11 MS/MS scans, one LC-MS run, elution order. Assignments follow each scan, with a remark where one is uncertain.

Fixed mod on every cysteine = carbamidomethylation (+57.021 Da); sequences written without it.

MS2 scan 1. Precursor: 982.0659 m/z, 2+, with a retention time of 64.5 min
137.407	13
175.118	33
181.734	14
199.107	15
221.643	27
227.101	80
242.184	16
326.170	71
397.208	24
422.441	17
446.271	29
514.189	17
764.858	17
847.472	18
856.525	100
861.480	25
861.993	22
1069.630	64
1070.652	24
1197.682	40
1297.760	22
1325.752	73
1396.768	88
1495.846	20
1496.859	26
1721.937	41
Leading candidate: KLPEVAGAQGK(+27.99)PLSISALR
Assignment confidence: fairly confident, 85%
Backbone bonds with an ion: 9 of 18
Fragment ions: 175.118 (y1); 199.107 (internal PE-28); 227.101 (internal PE); 242.184 (b2); 326.170 (internal PEV); 397.208 (internal PEVA); 446.271 (y4); 856.525 (y8); 861.480 (y17^2+); 1069.630 (y10); 1197.682 (y11); 1325.752 (y13); 1396.768 (y14); 1495.846 (y15); 1496.859 (y15 M+1); 1721.937 (y17)

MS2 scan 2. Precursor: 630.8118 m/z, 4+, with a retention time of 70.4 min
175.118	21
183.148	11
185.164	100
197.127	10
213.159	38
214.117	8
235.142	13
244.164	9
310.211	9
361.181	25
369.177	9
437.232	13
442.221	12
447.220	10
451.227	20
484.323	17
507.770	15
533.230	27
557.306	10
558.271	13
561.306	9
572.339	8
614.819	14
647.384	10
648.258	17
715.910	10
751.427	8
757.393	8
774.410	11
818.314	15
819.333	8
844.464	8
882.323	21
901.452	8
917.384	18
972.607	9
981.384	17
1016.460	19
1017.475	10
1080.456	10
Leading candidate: VIVDPLSHEISHIVVSM(+15.99)N(+0.98)GDGER
Assignment confidence: fairly confident, 90%
Backbone bonds with an ion: 8 of 22
Fragment ions: 175.118 (y1); 185.164 (a2); 213.159 (b2); 361.181 (y3); 533.230 (y5); 648.258 (y6); 882.323 (y8); 981.384 (y9); 1016.460 (y10-64); 1080.456 (y10)

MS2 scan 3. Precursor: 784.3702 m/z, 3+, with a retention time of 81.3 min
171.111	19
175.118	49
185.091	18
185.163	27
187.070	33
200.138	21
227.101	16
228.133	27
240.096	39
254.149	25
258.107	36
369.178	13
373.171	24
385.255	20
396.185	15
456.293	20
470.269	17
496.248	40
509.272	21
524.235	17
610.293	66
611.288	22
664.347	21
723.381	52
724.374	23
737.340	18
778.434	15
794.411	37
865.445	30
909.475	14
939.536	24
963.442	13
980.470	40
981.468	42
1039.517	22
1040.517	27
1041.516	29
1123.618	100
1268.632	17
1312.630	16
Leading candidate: EQVGWHYVN(+0.98)SGIDAALNGTYR
Assignment confidence: doubtful, 25%
Other candidates: EQVGWHYVNSGIDAALN(+0.98)GTYR [doubtful, 15%]
Fragment ions (first sequence): 171.111 (internal GI); 175.118 (y1); 187.070 (internal DA); 200.138 (internal QV-28); 228.133 (internal QV); 240.096 (b2-18); 258.107 (b2); 369.178 (b6^2+); 373.171 (internal N(+0.98)SGI); 396.185 (b4-18); 496.248 (y4); 610.293 (y5); 723.381 (y6); 737.340 (b6); 794.411 (y7); 865.445 (y8); 963.442 (y9-17); 980.470 (y9); 981.468 (b8-18)

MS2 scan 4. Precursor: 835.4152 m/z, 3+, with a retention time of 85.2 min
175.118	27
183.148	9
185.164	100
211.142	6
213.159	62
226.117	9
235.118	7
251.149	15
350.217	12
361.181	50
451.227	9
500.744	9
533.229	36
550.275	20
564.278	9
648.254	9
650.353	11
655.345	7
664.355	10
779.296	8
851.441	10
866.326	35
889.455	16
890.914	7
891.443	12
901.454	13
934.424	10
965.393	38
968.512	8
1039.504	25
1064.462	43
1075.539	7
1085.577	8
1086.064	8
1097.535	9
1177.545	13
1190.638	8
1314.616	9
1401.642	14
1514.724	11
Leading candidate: VIVDPLSHEISHIVVSMN(+0.98)GDGER
Assignment confidence: confident, 99%
Backbone bonds with an ion: 16 of 22
Fragment ions: 175.118 (y1); 183.148 (internal PL-28); 185.164 (a2); 211.142 (internal PL); 213.159 (b2); 251.149 (internal HI); 350.217 (internal HIV); 361.181 (y3); 533.229 (y5); 564.278 (internal PLSHE); 648.254 (y6); 655.345 (b12-18^2+); 664.355 (b12^2+); 779.296 (y7); 866.326 (y8); 890.914 (y16^2+); 934.424 (y17^2+); 965.393 (y9); 1039.504 (y19^2+); 1064.462 (y10); 1177.545 (y11); 1190.638 (b11); 1314.616 (y12); 1401.642 (y13); 1514.724 (y14)

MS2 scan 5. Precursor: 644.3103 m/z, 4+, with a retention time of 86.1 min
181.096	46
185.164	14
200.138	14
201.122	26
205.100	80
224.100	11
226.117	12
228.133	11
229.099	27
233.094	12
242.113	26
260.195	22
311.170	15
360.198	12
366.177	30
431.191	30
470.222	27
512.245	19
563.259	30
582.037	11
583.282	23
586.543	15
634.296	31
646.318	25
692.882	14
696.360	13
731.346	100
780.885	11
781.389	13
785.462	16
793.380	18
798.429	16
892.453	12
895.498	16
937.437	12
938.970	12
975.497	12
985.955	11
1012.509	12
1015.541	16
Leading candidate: TMPGSLDEALHNLEKDHQFLLK + a calcium ion in place of two protons (+37.947 Da) (site open)
Assignment confidence: tentative, 40%
Fragment ions: 205.100 (a2); 233.094 (b2); 260.195 (y2); 692.882 (y11^2+); 781.389 (y20^3+); 785.462 (y6); 985.955 (y16-17^2+)

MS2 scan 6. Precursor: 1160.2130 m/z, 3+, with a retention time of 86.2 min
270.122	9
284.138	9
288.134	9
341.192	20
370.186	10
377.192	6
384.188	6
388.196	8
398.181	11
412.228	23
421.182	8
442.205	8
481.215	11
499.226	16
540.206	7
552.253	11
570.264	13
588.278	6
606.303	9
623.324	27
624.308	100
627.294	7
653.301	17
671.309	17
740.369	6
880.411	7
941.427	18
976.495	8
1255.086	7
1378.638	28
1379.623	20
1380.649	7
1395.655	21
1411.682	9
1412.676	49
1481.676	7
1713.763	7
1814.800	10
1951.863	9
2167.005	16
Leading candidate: AGTWTATPWSGAGLAVHTGEDPFNITTDPN(+0.98)AHGK
Assignment confidence: tentative, 45%
Other candidates: AGTWTATPWSGAGIAVHTGEDPFNITTDPN(+0.98)AHGK [tentative, 45%]
Fragment ions (first sequence): 270.122 (internal TW-18); 284.138 (internal PW); 288.134 (internal TW); 341.192 (y3); 398.181 (b4-18); 412.228 (y4); 421.182 (internal PN(+0.98)AH); 499.226 (b5-18); 570.264 (b6-18); 588.278 (b6); 624.308 (y6); 671.309 (b7-18); 941.427 (y9); 1395.655 (y27^2+); 1412.676 (y13); 1713.763 (y16); 1814.800 (y17); 1951.863 (y18)

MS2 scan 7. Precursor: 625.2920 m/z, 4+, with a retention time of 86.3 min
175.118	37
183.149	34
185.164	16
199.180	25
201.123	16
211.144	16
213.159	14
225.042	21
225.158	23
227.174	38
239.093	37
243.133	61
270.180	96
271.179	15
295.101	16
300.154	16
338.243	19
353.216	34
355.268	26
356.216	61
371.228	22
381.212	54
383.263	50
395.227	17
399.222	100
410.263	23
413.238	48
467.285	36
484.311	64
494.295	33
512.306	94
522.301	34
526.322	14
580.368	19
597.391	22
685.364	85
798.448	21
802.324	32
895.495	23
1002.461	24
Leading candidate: IGEDGLWAEDRWHPLYYAIR, carrying a calcium ion in place of two protons (+37.947 Da) at an undetermined site
Assignment confidence: tentative, 40%
Fragment ions: 175.118 (y1); 300.154 (b3); 522.301 (y4); 685.364 (y5); 798.448 (y6); 802.324 (b13^2+); 895.495 (y7)

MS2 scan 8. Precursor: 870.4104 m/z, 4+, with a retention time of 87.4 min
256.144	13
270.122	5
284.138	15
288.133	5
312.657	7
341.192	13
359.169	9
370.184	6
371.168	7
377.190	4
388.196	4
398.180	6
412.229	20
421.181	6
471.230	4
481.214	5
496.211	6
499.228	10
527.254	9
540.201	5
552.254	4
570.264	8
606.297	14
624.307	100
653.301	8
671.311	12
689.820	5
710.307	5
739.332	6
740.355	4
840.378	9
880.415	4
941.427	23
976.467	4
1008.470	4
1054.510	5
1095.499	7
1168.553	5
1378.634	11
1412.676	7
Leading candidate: AGTWTATPWSGAGLAVHTGEDPFNITTDPN(+0.98)AHGK
Assignment confidence: tentative, 45%
Other candidates: AGTWTATPWSGAGIAVHTGEDPFNITTDPN(+0.98)AHGK [tentative, 45%]
Fragment ions (first sequence): 256.144 (internal PW-28); 270.122 (internal TW-18); 284.138 (internal PW); 288.133 (internal TW); 312.657 (y6^2+); 341.192 (y3); 359.169 (internal WTA); 371.168 (internal PWS); 398.180 (b4-18); 412.229 (y4); 421.181 (internal PN(+0.98)AH); 499.228 (b5-18); 527.254 (y5); 570.264 (b6-18); 624.307 (y6); 671.311 (b7-18); 739.332 (y7); 840.378 (y8); 941.427 (y9); 976.467 (b20^2+); 1054.510 (y10); 1168.553 (y11); 1412.676 (y13)

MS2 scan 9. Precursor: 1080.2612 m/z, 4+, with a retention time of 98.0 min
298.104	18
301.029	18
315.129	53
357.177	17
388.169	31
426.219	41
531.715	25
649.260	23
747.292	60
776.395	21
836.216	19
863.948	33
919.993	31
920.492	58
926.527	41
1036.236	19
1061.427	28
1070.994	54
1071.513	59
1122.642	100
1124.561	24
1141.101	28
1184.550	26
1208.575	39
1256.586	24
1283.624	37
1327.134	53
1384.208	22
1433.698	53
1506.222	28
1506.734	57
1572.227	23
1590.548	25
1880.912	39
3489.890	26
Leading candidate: M(+15.99)QADDAVAQDLMGSTLSGMMTQVVEEKPKPSGTTQAYLDR isolated at M+2
Assignment confidence: tentative, 60%
Fragment ions: 315.129 (internal QAD); 747.292 (b7); 1061.427 (b10); 1184.550 (b34^3+); 1208.575 (y11); 1283.624 (y23^2+); 1327.134 (y24^2+); 1433.698 (y13); 1506.222 (y28^2+); 1506.734 (y28^2+ M+1)

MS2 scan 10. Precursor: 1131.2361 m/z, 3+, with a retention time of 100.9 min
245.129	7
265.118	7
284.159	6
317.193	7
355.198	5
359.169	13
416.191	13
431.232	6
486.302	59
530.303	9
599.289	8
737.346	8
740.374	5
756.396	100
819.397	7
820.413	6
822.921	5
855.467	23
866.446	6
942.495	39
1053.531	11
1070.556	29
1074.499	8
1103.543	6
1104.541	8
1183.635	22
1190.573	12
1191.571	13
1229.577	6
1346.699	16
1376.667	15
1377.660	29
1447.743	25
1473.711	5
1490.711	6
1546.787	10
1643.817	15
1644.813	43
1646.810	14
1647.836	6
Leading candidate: LMNTLKQ(+0.98)EDGLNDLSATVTYLQSVPEVNAAR
Assignment confidence: doubtful, 35%
Other candidates: LMNTLKQEDGLN(+0.98)DLSATVTYLQSVPEVNAAR [doubtful, 25%]; LMN(+0.98)TLKQEDGLNDLSATVTYLQSVPEVNAAR [doubtful, 20%]; LMNTLKQEDGLNDLSATVTYLQSVPEVNAAR isolated at M+1 [doubtful, 5%]
Fragment ions (first sequence): 245.129 (b2); 265.118 (internal TY); 284.159 (internal SVP); 317.193 (y3); 359.169 (b3); 431.232 (y4); 530.303 (y5); 737.346 (b13^2+); 756.396 (y7); 855.467 (y8); 942.495 (y9); 1053.531 (y10-17); 1070.556 (y10); 1074.499 (b9); 1183.635 (y11); 1346.699 (y12); 1447.743 (y13); 1473.711 (b13); 1546.787 (y14); 1647.836 (y15)

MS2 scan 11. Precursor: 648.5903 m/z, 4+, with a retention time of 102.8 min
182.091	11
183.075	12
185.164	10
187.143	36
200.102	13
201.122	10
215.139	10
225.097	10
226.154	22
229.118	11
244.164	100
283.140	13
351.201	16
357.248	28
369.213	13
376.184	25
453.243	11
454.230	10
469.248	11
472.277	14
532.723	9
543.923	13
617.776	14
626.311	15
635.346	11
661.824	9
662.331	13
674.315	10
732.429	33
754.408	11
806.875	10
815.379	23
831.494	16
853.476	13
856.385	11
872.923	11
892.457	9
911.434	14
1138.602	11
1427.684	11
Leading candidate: QATIGISHFAQDALGDIVFLDLPK + a sodium ion in place of a proton (+21.982 Da) (site open)
Assignment confidence: tentative, 40%
Fragment ions: 182.091 (b2-18); 183.075 (b2-17); 187.143 (internal TI-28); 200.102 (b2); 201.122 (internal IS); 215.139 (internal TI); 225.097 (internal SH); 226.154 (y2-18); 229.118 (internal LD); 244.164 (y2); 283.140 (b3-18); 357.248 (y3); 376.184 (internal FLD); 453.243 (b5-18); 454.230 (b5-17); 469.248 (b9-18^2+); 472.277 (y4); 626.311 (b12-18^2+); 661.824 (b13-18^2+); 662.331 (b13-18^2+ M+1); 732.429 (y6); 815.379 (b16-18^2+); 831.494 (y7); 892.457 (y16^2+); 1138.602 (y10)

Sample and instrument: Sample species: Nitrospira moscoviensis. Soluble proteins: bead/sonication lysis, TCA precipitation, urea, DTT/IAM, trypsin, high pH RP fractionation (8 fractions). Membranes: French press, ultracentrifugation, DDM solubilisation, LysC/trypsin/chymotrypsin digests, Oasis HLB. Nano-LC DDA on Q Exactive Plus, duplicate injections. Experimental condition: run type: fraction series; strain: M-1; genome: NZ_CP011801.1; material: cells; medium: NOB mineral salts medium with nitrite; setting: membrane bioreactor, steady state; extract: soluble protein fraction, high pH reversed-phase fractionated; fraction: high pH fraction 6. The digesting enzyme was trypsin.